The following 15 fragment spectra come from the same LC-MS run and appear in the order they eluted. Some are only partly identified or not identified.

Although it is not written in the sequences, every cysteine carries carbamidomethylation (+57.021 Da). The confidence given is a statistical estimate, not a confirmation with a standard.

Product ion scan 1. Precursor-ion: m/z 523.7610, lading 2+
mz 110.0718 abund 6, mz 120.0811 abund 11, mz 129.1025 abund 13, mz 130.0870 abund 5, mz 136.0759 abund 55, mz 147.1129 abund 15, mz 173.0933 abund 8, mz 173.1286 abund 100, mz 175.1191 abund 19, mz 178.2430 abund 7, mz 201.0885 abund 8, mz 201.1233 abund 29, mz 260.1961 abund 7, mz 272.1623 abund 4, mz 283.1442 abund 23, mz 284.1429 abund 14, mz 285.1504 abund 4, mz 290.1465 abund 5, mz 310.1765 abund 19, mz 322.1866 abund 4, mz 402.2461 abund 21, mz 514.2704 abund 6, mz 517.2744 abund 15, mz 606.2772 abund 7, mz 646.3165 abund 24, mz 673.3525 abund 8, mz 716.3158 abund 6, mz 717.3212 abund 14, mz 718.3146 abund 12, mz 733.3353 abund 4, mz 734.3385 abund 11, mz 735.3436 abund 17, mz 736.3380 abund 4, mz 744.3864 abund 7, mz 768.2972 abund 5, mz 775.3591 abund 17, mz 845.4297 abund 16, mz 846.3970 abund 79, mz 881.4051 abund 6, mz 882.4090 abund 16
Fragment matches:
175.1191: y1 +R
402.2461: y3 +NI
517.2744: y4 +N(deam)
646.3165: y5 +E
775.3591: y6 +E
846.3970: y7 +A
201.1233: b2 +SI
272.1623: b3 +A
173.1286: a2
173.0933: int. AE-CO
201.0885: int. AE
Candidate peptides:
1) SIAEEN(deam)NIR [high]
Elemental formula: C42H71N13O18
Explained intensity: 50%
Precursor neutral mass: 1045.507 Da
Residues the ladder does not order: S1-I2, N7-I8

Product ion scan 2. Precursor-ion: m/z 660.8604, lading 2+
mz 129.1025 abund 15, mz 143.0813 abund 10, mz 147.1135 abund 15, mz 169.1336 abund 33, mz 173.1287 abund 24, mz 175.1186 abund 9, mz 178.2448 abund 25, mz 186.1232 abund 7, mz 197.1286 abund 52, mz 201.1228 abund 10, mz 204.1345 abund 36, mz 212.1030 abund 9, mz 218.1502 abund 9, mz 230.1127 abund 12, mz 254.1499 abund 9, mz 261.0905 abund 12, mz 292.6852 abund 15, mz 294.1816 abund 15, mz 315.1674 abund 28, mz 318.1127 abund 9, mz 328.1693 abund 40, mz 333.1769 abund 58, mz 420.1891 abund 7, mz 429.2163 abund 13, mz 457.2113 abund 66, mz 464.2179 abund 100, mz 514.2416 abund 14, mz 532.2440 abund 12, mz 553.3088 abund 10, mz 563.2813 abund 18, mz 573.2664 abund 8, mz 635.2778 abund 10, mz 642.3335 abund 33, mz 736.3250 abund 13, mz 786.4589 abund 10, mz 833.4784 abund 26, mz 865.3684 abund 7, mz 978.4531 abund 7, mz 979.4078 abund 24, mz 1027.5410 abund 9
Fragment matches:
147.1135: y1 +K
294.1816: y2 +F
833.4784: y7
1027.5410: b10
129.1025: y1-H2O
Candidate peptides:
1) TSGNKPTEIVFK [medium]
Precursor neutral mass: 1319.706 Da

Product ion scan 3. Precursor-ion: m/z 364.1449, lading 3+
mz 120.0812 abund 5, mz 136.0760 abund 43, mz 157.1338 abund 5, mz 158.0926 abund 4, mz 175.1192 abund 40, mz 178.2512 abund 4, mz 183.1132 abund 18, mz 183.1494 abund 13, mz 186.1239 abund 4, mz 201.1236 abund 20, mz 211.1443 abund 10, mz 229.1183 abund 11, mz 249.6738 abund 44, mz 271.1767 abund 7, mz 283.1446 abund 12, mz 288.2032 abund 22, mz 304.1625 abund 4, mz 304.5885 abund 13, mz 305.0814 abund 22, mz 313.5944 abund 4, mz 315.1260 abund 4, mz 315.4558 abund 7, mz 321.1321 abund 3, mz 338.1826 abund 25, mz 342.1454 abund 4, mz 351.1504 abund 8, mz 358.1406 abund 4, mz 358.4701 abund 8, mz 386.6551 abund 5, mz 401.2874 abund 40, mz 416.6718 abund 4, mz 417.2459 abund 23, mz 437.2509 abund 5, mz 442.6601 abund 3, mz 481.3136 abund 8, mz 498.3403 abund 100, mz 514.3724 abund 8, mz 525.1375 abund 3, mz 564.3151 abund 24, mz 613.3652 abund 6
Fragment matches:
175.1192: y1 +R
338.1826: y2 +Y
437.2509: y3 +V
351.1504: y5++ +PE(ca)
416.6718: y6++ +M
321.1321: y7+++ +E
158.0926: y1-NH3
342.1454: y5-H2O++
358.1406: parent-H2O+++
358.4701: parent-NH3+++
136.0760: immonium Y
Candidate peptides:
1) EEMPEVYR with a calcium ion in place of two protons (+37.947 Da); the site is not settled [fairly high]
Precursor neutral mass: 1089.413 Da

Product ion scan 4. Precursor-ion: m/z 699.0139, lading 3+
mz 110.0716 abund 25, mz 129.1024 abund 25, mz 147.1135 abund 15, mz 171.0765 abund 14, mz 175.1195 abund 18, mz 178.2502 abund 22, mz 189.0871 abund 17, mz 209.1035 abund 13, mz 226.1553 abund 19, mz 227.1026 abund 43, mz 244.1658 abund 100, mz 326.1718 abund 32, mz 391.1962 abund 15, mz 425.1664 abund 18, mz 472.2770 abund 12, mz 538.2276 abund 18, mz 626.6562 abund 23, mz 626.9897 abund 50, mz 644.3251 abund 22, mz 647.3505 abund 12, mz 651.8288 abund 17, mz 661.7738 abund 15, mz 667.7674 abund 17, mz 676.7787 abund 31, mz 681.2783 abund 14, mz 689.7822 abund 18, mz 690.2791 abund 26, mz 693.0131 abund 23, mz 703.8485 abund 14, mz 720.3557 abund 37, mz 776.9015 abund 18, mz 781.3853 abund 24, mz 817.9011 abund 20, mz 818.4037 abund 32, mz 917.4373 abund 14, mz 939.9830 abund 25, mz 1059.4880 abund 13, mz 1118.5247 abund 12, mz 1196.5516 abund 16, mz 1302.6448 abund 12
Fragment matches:
147.1135: y1 +K
244.1658: y2 +P
472.2770: y4 +VE
644.3251: y6 +GD
781.3853: y7 +H
391.1962: y7++
1118.5247: y10 +EAH
1302.6448: y12 +AI
651.8288: y12++
720.3557: y13++ +H
776.9015: y14++ +I
626.6562: y17+++ +PEV
129.1024: y1-H2O
226.1553: y2-H2O
425.1664: b4-H2O
189.0871: a2
209.1035: int. HA
227.1026: int. PE
326.1718: int. PEV
647.3505: int. PEVIHA
110.0716: immonium H
626.9897: y17+++ isotope
Candidate peptides:
1) ESPEVIHAIEAHHGDVEPK via the M+1 peak [high]
Elemental formula: C91H140N26O31
Explained intensity: 62%
Precursor neutral mass: 2094.020 Da (M+1 peak)
Residues the ladder does not order: E1-S2, P3-V5, A8-I9, E10-H12, G14-D15, V16-E17

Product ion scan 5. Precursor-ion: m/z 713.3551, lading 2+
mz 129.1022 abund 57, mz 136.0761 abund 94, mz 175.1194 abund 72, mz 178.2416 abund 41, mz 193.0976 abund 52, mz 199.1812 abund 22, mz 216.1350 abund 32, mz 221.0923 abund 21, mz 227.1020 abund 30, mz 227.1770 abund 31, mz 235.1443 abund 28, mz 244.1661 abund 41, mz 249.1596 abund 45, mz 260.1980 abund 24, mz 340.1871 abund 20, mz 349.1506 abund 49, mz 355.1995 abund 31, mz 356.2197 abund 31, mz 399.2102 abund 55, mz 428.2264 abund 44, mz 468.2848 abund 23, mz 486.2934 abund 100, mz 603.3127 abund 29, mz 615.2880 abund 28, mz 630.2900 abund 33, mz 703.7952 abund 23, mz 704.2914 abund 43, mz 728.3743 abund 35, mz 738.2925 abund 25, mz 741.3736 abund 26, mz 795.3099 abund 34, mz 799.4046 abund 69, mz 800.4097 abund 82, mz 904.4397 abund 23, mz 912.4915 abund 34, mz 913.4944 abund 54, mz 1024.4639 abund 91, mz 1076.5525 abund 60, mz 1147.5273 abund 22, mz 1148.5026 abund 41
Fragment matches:
175.1194: y1 +R
399.2102: y3 +HS
615.2880: y5 +TD
728.3743: y6 +I
799.4046: y7 +A
912.4915: y8 +I
221.0923: b2 +GY
349.1506: b3 +Q
193.0976: a2
136.0761: immonium Y
800.4097: y7 isotope
913.4944: y8 isotope
Candidate peptides:
1) GYQYIAITDHSR via the M+2 peak [high]
Elemental formula: C63H94N18O20
Explained intensity: 38%
Precursor neutral mass: 1424.696 Da (M+2 peak)
Residues the ladder does not order: G1-Y2, T8-D9, H10-S11

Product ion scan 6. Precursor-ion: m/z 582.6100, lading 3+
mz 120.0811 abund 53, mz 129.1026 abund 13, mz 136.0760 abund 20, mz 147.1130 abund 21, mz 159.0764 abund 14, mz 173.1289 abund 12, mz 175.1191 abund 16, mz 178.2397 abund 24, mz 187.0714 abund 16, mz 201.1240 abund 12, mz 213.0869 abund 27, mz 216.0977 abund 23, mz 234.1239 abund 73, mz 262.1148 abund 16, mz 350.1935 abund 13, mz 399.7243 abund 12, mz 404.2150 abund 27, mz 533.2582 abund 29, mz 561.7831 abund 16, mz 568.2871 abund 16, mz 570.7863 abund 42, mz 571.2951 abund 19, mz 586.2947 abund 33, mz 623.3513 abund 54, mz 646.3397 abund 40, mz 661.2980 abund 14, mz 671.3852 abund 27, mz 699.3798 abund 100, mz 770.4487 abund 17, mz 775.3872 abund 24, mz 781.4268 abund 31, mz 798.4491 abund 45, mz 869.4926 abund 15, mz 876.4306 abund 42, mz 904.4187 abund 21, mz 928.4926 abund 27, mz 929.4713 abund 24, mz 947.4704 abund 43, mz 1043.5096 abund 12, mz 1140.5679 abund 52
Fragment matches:
147.1130: y1 +K
623.3513: y5
781.4268: y7 +GT
928.4926: y8 +F
1043.5096: y9 +D
1140.5679: y10 +P
570.7863: y10++
262.1148: b2 +NF
129.1026: y1-H2O
561.7831: y10-H2O++
234.1239: a2
216.0977: int. SAG
120.0811: immonium F
Candidate peptides:
1) NFSAGEPDFGTPEHIK [fairly high]
Elemental formula: C78H112N20O26
Explained intensity: 38%
Precursor neutral mass: 1744.808 Da
Residues the ladder does not order: N1-F2, S3-E6, G10-T11, P12-I15

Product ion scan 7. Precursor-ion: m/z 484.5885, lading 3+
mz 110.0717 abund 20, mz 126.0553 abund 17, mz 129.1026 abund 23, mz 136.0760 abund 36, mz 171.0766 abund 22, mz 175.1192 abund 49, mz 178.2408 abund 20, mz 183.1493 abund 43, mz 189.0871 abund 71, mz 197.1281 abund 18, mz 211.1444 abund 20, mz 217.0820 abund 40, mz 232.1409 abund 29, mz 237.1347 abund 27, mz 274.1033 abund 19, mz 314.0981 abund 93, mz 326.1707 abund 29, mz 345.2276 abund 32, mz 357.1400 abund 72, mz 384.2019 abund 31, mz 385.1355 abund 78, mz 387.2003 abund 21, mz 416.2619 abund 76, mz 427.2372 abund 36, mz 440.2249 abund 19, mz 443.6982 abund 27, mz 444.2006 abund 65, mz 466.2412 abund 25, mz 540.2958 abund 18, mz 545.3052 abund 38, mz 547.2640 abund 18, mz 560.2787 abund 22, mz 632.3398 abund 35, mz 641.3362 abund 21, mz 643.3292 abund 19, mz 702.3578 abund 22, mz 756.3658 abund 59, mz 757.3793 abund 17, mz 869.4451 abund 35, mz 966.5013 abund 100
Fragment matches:
175.1192: y1 +R
232.1409: y2 +G
345.2276: y3 +L
416.2619: y4 +A
545.3052: y5 +E
632.3398: y6 +S
237.1347: b2 +VH
384.2019: b3 +F
547.2640: b4 +Y
110.0717: immonium H
136.0760: immonium Y
Candidate peptides:
1) VHFYLGTSEALGR via the M+2 peak [high]
Elemental formula: C66H100N18O19
Explained intensity: 27%
Protein's organism: Moorella thermoacetica
Precursor neutral mass: 1450.744 Da (M+2 peak)
Residues the ladder does not order: V1-H2, L5-T7

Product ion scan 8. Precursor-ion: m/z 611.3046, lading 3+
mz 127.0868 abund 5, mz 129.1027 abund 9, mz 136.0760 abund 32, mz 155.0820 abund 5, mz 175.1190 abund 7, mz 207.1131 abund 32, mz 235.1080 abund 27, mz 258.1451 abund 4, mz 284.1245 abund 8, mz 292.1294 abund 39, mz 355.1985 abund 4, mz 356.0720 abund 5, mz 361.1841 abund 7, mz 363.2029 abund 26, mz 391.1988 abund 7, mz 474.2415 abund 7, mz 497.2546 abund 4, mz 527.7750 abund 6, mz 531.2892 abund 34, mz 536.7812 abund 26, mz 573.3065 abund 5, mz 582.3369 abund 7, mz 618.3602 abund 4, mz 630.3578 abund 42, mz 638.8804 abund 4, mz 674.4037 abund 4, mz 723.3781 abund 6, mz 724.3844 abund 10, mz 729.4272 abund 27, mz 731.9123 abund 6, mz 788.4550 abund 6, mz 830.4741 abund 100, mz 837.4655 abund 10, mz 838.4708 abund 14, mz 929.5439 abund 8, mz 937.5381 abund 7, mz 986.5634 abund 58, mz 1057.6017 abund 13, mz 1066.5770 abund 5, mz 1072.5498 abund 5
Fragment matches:
175.1190: y1 +R
618.3602: y6
1072.5498: y10
536.7812: y10++
527.7750: y10-H2O++
129.1027: a2
136.0760: immonium Y
Candidate peptides:
1) VGPDYIDPGYHTLATGR [low]
Precursor neutral mass: 1830.892 Da

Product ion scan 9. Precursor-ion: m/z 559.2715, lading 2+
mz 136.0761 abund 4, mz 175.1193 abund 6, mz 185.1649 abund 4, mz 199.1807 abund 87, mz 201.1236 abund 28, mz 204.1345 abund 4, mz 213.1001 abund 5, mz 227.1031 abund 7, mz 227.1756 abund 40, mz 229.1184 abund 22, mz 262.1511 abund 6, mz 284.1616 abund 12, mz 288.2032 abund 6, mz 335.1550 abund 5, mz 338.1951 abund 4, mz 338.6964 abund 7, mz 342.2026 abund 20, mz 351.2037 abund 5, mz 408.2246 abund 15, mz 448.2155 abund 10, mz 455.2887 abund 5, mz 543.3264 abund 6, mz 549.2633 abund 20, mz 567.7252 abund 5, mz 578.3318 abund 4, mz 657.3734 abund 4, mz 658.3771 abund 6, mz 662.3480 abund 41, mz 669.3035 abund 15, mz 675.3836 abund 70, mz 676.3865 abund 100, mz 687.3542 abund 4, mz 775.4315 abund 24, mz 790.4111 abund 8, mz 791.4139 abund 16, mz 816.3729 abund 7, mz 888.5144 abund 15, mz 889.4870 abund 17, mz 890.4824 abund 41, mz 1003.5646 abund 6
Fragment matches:
213.1001: y2 +GH
669.3035: y6
335.1550: y6++
816.3729: y7 +F
284.1616: b3-H2O
Candidate peptides:
1) STIFPEMVGH [low]
Precursor neutral mass: 1116.528 Da

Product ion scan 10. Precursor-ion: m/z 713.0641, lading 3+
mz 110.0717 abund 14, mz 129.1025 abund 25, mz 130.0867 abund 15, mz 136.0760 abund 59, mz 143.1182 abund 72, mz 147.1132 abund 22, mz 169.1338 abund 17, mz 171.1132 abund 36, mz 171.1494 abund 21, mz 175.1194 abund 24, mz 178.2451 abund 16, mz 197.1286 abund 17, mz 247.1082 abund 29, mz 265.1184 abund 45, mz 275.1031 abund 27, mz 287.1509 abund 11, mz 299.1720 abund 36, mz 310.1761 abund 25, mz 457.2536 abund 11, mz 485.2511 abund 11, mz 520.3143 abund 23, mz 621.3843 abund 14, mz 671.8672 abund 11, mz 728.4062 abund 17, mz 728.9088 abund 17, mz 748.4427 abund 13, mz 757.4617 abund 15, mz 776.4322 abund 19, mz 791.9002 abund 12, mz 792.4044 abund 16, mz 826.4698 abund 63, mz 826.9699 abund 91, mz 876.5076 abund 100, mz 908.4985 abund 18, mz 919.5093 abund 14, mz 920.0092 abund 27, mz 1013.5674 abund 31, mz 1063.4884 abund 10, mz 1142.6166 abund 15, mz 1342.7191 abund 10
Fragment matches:
175.1194: y1 +R
621.3843: y5
876.5076: y8 +PGT
1013.5674: y9 +H
1142.6166: y10 +E
1342.7191: y12 +SL
671.8672: y12++
728.4062: y13++ +L
826.4698: y15++ +PV
919.5093: y16++ +W
171.1132: b2 +GL
299.1720: b3 +Q
485.2511: b4 +W
143.1182: a2
457.2536: a4
169.1338: int. PV-CO
197.1286: int. PV
110.0717: immonium H
728.9088: y13++ isotope
826.9699: y15++ isotope
920.0092: y16++ isotope
Candidate peptides:
1) GLQWPVLSLEHPGTPVLHR via the M+1 peak [high]
Elemental formula: C99H154N28O25
Explained intensity: 61%
Precursor neutral mass: 2136.170 Da (M+1 peak)
Residues the ladder does not order: G1-L2, P5-V6, S8-L9, P12-T14, P15-H18

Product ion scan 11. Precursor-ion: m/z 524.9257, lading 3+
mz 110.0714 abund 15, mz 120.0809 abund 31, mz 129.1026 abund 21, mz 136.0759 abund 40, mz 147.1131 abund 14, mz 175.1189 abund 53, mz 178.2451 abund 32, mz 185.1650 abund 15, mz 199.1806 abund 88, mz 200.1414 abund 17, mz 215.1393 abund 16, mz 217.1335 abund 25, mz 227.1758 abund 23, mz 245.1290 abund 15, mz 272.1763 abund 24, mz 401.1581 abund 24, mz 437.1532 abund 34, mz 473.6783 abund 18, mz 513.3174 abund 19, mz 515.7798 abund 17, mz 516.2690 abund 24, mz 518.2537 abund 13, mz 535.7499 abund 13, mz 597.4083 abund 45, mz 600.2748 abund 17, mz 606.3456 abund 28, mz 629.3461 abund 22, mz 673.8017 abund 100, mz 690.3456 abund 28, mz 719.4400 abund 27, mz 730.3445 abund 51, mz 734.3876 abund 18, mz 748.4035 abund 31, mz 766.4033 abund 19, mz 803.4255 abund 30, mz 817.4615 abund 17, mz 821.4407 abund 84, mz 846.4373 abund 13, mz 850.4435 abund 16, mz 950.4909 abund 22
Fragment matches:
175.1189: y1 +R
690.3456: y6
846.4373: y8 +GV
600.2748: y11++ +E(na)MA
673.8017: y12++ +F
730.3445: y13++ +L
227.1758: b2 +IL
199.1806: a2
120.0809: immonium F
Candidate peptides:
1) ILFEMAGVSEEVAR, carrying a sodium ion in place of a proton (+21.982 Da) at an undetermined site [low]
Precursor neutral mass: 1571.755 Da

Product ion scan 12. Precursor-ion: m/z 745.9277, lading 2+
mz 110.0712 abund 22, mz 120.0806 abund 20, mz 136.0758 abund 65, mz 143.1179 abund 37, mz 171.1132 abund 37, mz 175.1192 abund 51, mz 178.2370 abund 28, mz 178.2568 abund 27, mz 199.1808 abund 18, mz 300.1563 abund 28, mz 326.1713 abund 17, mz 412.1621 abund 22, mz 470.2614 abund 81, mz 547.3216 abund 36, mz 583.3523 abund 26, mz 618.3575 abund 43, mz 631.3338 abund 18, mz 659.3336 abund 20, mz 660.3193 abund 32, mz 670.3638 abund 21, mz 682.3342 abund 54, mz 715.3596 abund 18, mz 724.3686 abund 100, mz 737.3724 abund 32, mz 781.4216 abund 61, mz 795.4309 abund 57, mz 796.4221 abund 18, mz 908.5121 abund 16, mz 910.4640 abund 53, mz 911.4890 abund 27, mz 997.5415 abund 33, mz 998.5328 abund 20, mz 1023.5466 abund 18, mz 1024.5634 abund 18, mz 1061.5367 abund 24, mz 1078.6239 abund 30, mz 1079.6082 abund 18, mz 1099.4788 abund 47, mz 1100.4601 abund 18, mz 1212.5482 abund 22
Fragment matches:
795.4309: y7
1078.6239: y10 +GLL
171.1132: b2 +AV
300.1563: b3 +E
470.2614: b5 +IG
583.3523: b6 +L
908.5121: b9 +LPD
143.1179: a2
326.1713: int. LPD
Candidate peptides:
1) AVEIGLLPDLPPEK [high]
Elemental formula: C69H115N15O21
Explained intensity: 25%
Precursor neutral mass: 1489.841 Da
Residues the ladder does not order: A1-V2, P8-D9, L10-K14

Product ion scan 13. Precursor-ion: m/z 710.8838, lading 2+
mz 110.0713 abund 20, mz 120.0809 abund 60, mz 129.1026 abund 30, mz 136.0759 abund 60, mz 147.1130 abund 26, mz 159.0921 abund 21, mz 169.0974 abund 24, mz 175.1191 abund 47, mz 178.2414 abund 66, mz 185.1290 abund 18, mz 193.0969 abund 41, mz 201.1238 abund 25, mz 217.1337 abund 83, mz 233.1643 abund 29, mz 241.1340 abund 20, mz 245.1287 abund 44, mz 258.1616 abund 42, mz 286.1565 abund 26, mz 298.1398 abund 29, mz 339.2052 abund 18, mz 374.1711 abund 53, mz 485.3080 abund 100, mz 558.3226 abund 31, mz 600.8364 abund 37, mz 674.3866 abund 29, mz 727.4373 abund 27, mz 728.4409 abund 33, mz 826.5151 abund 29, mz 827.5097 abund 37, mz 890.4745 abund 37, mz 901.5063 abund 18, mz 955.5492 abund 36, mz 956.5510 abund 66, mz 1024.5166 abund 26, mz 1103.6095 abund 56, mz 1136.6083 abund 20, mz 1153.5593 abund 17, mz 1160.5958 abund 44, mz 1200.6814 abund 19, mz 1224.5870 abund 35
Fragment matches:
147.1130: y1 +K
485.3080: y5
727.4373: y7 +EI
826.5151: y8 +V
955.5492: y9 +E
129.1026: y1-H2O
193.0969: a2
339.2052: int. IPAG
374.1711: int. PFE
120.0809: immonium F
136.0759: immonium Y
728.4409: y7 isotope
956.5510: y9 isotope
Candidate peptides:
1) GYPFEVEIPAGLK via the M+1 peak [fairly high]
Elemental formula: C68H102N14O19
Explained intensity: 39%
Protein's organism: Moorella thermoacetica
Precursor neutral mass: 1419.753 Da (M+1 peak)
Residues the ladder does not order: G1-F4, E7-I8, P9-L12

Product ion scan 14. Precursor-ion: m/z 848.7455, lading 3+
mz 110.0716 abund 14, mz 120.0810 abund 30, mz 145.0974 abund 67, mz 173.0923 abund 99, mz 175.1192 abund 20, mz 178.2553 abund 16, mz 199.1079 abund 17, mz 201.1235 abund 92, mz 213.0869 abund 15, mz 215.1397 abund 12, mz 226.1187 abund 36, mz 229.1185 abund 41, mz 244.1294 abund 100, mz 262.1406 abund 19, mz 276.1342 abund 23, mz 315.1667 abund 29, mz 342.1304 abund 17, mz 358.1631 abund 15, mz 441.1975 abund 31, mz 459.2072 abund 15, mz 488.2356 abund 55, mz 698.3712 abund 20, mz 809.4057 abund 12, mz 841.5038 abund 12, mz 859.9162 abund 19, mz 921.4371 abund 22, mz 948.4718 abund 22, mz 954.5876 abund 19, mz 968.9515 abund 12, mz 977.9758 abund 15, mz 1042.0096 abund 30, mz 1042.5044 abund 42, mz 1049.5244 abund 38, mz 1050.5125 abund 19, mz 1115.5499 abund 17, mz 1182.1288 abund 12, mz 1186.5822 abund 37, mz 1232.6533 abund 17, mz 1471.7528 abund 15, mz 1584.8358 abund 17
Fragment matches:
262.1406: y2 +DK
488.2356: y4 +PE
698.3712: y6 +PL
921.4371: y16++
977.9758: y17++ +I
1042.0096: y19++ +GA
1115.5499: y20++ +F
1186.5822: y22++ +AA
173.0923: b2 +TA
244.1294: b3 +A
315.1667: b4 +A
809.4057: y7-NH3
226.1187: b3-H2O
145.0974: a2
215.1397: int. IT
276.1342: int. AFG
342.1304: int. PED
120.0810: immonium F
1042.5044: y19++ isotope
Candidate peptides:
1) TAAAFGAIFTGFPVITDQPLPEDK plus a calcium ion in place of two protons (+37.947 Da), site not determined [low]
Precursor neutral mass: 2543.215 Da

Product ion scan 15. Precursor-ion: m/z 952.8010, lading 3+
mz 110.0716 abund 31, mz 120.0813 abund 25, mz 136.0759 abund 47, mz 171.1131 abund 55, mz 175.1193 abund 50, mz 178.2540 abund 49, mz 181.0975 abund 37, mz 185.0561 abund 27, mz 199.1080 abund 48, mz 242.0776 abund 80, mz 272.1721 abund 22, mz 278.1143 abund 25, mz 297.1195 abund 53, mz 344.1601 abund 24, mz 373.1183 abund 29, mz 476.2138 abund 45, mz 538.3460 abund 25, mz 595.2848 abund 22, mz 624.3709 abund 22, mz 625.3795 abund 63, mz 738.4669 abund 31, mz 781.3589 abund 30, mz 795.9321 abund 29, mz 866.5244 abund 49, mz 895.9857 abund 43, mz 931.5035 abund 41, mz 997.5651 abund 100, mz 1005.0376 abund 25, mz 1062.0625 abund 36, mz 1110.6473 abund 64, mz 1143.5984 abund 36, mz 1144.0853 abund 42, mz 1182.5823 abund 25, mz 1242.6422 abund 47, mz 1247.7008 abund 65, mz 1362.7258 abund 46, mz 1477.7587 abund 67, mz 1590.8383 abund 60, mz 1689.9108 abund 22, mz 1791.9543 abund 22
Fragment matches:
175.1193: y1 +R
538.3460: y4 +HII
625.3795: y5 +S
738.4669: y6 +I
866.5244: y7 +Q
997.5651: y8 +M
1110.6473: y9 +L
1247.7008: y10 +H
1362.7258: y11 +D
1477.7587: y12 +D
1590.8383: y13 +I
795.9321: y13++
1689.9108: y14 +V
895.9857: y15++ +T
931.5035: y16++ +A
1005.0376: y17++ +F
1062.0625: y18++ +N
1143.5984: y19++ +Y
1242.6422: y21++ +PT
185.0561: b2 +SN(-nh3)
242.0776: b3 +G
373.1183: b4 +M
171.1131: int. PT-CO
181.0975: int. PT-H2O
199.1080: int. PT
278.1143: int. YN
476.2138: int. PTYN
110.0716: immonium H
120.0813: immonium F
136.0759: immonium Y
Candidate peptides:
1) SN(-nh3)GMPTYNFATVIDDHLMQISHIIR [medium]
Precursor neutral mass: 2855.381 Da

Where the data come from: Sample organism: Moorella thermoacetica ATCC 39073. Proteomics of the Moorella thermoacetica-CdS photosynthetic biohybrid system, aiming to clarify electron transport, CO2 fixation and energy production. Conditions of this sample: strain: ATCC 39073. Proteolysis was carried out with trypsin. The measurements used Orbitrap Fusion Lumos as the mass spectrometer and HCD for fragmentation.